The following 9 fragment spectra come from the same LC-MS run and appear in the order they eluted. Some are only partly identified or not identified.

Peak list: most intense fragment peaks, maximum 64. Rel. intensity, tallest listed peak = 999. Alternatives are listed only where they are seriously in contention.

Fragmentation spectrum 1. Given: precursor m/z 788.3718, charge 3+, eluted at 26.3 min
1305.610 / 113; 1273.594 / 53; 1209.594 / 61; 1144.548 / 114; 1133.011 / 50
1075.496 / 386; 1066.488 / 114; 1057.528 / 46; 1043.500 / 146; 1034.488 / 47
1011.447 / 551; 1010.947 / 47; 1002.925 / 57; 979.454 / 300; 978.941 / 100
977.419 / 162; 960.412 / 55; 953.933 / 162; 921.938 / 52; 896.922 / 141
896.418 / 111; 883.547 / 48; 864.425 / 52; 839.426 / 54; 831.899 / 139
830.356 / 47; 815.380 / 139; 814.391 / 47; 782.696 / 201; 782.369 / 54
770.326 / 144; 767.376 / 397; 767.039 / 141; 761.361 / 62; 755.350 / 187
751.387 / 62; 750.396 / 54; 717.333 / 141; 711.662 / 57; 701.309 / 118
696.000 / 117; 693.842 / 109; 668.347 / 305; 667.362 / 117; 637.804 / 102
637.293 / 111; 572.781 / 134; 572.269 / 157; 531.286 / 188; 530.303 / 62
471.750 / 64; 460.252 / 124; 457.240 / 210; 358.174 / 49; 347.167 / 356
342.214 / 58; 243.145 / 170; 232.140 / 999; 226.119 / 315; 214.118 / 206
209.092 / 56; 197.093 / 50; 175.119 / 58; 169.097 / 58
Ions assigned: {"175.119": "y1", "197.093": "b2-17", "214.118": "b2", "232.140": "y2", "243.145": "int NK", "342.214": "b3", "347.167": "y3", "358.174": "int NKD", "457.240": "b4", "460.252": "y4", "531.286": "y5", "572.269": "b5", "572.781": "y10^2+", "668.347": "y6", "693.842": "y12^2+", "701.309": "b6", "717.333": "y18^3+", "751.387": "y7-64", "755.350": "y19^3+", "767.039": "prec-64^3+", "767.376": "y13^2+", "782.369": "prec-18^3+", "782.696": "prec-17^3+", "815.380": "y7", "830.356": "b7", "831.899": "y14^2+", "864.425": "y15-64^2+", "896.418": "y15^2+", "896.922": "y15^2+ M+1", "921.938": "y16-64^2+", "953.933": "y16^2+", "977.419": "b8", "979.454": "y17-64^2+", "1002.925": "y17-17^2+", "1011.447": "y17^2+", "1043.500": "y18-64^2+", "1057.528": "y9", "1066.488": "b18^2+", "1075.496": "y18^2+", "1144.548": "y10", "1209.594": "y11-64", "1273.594": "y11"}
ID: VNKDDEEFIESNKM[+15.9949]HAIN[+0.9840]GR (0.99)
Mass error: +3.2 ppm
Order taken from the database: N12-K13

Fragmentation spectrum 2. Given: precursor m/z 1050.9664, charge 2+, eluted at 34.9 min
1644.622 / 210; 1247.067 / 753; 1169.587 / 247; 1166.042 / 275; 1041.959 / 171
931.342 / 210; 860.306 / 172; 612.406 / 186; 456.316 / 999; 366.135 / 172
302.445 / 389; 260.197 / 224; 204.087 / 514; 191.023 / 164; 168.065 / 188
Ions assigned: {"260.197": "y2", "456.316": "y4", "612.406": "y6", "860.306": "b7", "931.342": "b8", "1041.959": "prec-17^2+", "1169.587": "y11", "1644.622": "b15"}
ID: EVSSC[+57.0215]HC[+57.0215]APC[+57.0215]QGN[+0.9840]GVPVLK isolated at M+1 (0.90)
Order taken from the database: E1-C7, P9-N13, G14-V15, P16-V17, L18-K19

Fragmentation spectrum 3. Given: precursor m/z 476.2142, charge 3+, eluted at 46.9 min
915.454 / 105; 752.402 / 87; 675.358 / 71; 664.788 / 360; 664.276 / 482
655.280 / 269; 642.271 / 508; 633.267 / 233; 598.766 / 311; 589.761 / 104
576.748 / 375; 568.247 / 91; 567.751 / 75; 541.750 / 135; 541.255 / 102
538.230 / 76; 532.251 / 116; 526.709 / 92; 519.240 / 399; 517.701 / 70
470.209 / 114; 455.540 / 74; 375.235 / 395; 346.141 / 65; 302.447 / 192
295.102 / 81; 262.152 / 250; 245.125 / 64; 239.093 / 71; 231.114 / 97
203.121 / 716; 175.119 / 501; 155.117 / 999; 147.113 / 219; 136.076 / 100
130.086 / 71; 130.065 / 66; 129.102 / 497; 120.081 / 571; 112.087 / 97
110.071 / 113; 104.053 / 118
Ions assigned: none made
ID: no peptide assigned

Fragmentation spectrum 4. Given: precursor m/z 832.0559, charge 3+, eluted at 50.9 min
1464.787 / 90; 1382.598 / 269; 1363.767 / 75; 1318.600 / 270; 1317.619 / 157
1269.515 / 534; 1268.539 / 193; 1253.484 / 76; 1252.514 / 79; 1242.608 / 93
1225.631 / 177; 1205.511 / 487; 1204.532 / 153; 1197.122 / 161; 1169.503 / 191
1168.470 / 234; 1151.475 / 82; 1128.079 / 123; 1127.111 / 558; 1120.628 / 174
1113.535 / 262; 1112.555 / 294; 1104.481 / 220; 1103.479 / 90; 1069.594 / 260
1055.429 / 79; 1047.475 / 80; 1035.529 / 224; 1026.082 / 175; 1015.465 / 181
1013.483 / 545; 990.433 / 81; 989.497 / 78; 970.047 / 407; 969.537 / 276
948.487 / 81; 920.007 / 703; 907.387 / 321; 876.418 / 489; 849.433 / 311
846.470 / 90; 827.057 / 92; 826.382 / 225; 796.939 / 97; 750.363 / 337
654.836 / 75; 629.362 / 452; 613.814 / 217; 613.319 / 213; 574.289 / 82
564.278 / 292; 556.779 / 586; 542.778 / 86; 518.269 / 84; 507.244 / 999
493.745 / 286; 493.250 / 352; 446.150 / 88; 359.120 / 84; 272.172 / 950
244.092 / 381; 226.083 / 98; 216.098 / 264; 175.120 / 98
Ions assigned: {"175.120": "y1", "216.098": "a2", "226.083": "b2-18", "244.092": "b2", "272.172": "y2", "507.244": "b8^2+", "556.779": "b9^2+", "564.278": "y4", "613.319": "b10^2+", "654.836": "b11-18^2+", "826.382": "prec-17^3+", "876.418": "b7", "907.387": "y7", "990.433": "y8-64", "1013.483": "b8", "1047.475": "b17^2+", "1103.479": "b18-17^2+", "1112.555": "b9", "1168.470": "y9", "1205.511": "y10-64", "1225.631": "b10", "1269.515": "y10", "1318.600": "y11-64", "1382.598": "y11"}
ID: DQTIRFDHVITNM[+15.9949]NNN[+0.9840]YEPR (0.55); DQTIRFDHVITNM[+15.9949]NN[+0.9840]NYEPR (0.20); DQTIRFDHVITNM[+15.9949]N[+0.9840]NNYEPR (0.20)
Positional isomers that this scan does not fully resolve.

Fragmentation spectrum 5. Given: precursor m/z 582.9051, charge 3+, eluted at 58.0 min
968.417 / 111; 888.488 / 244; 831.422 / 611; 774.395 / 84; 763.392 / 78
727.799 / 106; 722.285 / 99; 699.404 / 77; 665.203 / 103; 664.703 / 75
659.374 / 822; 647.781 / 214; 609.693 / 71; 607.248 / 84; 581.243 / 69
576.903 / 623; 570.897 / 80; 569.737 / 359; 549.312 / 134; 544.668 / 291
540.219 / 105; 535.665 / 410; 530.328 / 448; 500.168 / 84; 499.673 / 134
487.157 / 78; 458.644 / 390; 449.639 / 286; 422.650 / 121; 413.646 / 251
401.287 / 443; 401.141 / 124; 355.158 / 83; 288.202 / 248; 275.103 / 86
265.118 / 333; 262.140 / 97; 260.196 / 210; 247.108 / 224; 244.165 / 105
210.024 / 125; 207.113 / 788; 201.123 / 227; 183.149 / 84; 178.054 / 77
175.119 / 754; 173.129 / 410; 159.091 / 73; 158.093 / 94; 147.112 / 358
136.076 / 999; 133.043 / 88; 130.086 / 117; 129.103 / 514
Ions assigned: {"133.043": "Imm-C(cam)", "136.076": "Imm-Y", "158.093": "y1-17", "175.119": "y1", "265.118": "a2", "275.103": "b2-18", "288.202": "y2", "401.287": "y3", "530.328": "y4", "569.737": "y10^2+", "576.903": "prec-18^3+", "647.781": "y12^2+", "659.374": "y5", "727.799": "y13^2+", "774.395": "y6", "831.422": "y7"}
ID: EYC[+57.0215]GVPGDGDEELLR with a potassium ion in place of a proton (+37.956 Da); the site is not settled (0.90)

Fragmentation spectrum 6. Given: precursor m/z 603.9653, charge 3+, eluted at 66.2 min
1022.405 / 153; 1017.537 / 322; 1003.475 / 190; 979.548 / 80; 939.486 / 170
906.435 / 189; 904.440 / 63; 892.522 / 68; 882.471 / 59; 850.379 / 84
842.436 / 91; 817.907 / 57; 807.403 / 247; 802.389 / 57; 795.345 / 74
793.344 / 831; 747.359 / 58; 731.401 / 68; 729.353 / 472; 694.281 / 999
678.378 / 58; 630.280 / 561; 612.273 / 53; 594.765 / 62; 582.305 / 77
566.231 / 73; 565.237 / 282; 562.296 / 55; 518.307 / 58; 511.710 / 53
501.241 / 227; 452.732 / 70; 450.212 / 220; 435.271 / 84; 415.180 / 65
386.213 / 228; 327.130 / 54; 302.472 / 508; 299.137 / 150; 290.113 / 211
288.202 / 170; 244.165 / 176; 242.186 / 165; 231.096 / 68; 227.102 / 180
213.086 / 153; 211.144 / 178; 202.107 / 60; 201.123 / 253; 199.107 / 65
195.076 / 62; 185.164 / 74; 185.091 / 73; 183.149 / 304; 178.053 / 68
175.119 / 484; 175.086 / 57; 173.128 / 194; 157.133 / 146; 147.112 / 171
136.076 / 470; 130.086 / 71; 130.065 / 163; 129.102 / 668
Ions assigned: {"175.119": "y1", "242.186": "b2", "386.213": "y3-64", "450.212": "y3", "452.732": "b7^2+", "501.241": "y4-64", "565.237": "y4", "630.280": "y5-64", "694.281": "y5", "729.353": "y6-64", "793.344": "y6", "807.403": "b6", "842.436": "y7-64", "904.440": "b7", "906.435": "y7", "939.486": "y8-64", "1003.475": "y8", "1017.537": "b8"}
ID: LKSW[+15.9949]FEPLVEDM[+15.9949]QR (0.70)

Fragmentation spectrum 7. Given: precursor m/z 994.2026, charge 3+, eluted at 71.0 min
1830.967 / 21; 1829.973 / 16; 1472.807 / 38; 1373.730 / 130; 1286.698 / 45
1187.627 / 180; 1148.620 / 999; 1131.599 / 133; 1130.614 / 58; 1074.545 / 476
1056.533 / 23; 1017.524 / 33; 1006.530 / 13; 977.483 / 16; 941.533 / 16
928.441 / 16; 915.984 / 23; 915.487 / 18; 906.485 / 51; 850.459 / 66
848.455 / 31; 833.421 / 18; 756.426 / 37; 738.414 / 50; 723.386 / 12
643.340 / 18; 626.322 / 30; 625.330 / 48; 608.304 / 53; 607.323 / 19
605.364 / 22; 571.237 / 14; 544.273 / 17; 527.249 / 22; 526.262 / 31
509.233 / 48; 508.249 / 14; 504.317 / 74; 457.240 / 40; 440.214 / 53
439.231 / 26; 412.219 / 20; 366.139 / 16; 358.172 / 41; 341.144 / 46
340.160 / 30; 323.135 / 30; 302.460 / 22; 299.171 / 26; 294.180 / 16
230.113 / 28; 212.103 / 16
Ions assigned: none made
ID: unassigned

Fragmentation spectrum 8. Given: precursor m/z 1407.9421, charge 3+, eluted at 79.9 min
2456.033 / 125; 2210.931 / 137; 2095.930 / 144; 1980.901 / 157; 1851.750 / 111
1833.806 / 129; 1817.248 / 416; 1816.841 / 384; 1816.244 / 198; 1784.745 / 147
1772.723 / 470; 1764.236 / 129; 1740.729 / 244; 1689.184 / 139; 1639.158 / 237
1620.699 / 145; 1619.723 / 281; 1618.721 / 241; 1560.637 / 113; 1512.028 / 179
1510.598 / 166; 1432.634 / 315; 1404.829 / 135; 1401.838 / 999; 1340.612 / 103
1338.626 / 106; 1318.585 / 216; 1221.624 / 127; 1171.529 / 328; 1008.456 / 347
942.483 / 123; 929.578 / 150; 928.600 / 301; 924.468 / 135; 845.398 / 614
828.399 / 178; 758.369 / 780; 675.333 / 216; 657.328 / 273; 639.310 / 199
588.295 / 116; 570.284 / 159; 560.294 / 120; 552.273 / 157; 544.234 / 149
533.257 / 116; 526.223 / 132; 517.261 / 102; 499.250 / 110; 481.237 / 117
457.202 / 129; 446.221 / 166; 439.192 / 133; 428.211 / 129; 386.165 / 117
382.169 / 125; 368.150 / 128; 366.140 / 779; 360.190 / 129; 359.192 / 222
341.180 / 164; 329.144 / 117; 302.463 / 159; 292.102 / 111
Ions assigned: {"341.180": "b4-18", "359.192": "b4", "428.211": "b5-18", "446.221": "b5", "499.250": "b6-18", "517.261": "b6", "533.257": "y5", "570.284": "b7-18", "588.295": "b7", "657.328": "b8-18", "675.333": "b8", "758.369": "y7", "845.398": "y8", "924.468": "b11-18", "942.483": "b11", "1008.456": "y9", "1171.529": "y10", "1318.585": "y11", "1432.634": "y12", "1510.598": "y25^2+", "1618.721": "y13", "1619.723": "y13 M+1", "1639.158": "y28^2+", "1740.729": "y31-64^2+", "1764.236": "y31-17^2+", "1772.723": "y31^2+", "1816.244": "y32^2+", "1816.841": "y15-17", "1851.750": "y33^2+", "1980.901": "y16", "2095.930": "y17", "2210.931": "y18"}
ID: GISTSAASPAVGTVGM[+15.9949]DMDEDDDFSKWNFYYSPQSSPDK isolated at M+3 (0.45); GISTSAASPAVGTVGMDM[+15.9949]DEDDDFSKWNFYYSPQSSPDK isolated at M+3 (0.40)
Positional isomers that this scan does not fully resolve.

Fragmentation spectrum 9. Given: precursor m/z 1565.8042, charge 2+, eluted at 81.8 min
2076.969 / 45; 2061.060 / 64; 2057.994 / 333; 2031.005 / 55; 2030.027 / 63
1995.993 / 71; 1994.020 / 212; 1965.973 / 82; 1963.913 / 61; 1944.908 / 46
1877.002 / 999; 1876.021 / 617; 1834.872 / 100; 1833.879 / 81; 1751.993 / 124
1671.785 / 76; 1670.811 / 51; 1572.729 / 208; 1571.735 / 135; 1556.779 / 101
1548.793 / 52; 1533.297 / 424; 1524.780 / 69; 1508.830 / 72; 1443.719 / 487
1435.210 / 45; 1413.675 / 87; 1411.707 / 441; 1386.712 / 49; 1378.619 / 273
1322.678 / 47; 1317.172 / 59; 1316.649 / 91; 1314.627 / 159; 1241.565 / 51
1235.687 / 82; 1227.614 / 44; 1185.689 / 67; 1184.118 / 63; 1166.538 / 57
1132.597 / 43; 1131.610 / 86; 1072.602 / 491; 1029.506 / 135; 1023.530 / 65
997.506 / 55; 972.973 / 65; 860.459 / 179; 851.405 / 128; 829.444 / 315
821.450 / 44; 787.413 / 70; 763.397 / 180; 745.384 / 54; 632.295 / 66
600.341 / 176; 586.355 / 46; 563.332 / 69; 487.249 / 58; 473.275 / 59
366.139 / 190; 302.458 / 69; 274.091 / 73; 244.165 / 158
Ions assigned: {"244.165": "y2", "473.275": "int PLVY", "487.249": "y4", "586.355": "int PLVYI", "600.341": "y5", "745.384": "y6-18", "763.397": "y6", "787.413": "b7-64", "851.405": "b7", "972.973": "b16^2+", "1029.506": "b17^2+", "1072.602": "y9", "1131.610": "y19-17^2+", "1184.118": "b20^2+", "1185.689": "y10", "1241.565": "b10", "1314.627": "b11-64", "1378.619": "b11", "1435.210": "b24-17^2+", "1443.719": "b24^2+", "1533.297": "prec-64^2+", "1556.779": "prec-17^2+", "1571.735": "b13-17", "1572.729": "b13-17 M+1", "1751.993": "y15", "1944.908": "b16", "1994.020": "b17-64", "2030.027": "a17", "2057.994": "b17"}
ID: FRVVSM[+15.9949]DENFHPLNELIPLVYIQDPK isolated at M+1 (0.90)
Order taken from the database: F1-D7, E8-F10, P12-L16, P18-V20, Q23-D24, P25-K26

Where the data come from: In terms of species, the sample is from Homo sapiens. Plasma proteomics of biologic-naive axial spondyloarthritis patients before and during treatment with the TNF inhibitor adalimumab, sampled at baseline, day 3-5, week 2 and week 14. Patients were classified as responders or non-responders by ASAS20 at week 14 to find markers of treatment effect and response. Sample conditions: material: depleted plasma; time: baseline; treatment: none (pre-treatment); clinical group: axial spondyloarthritis, non-responder. The enzyme used for digestion was trypsin. Data were collected on Q Exactive HF.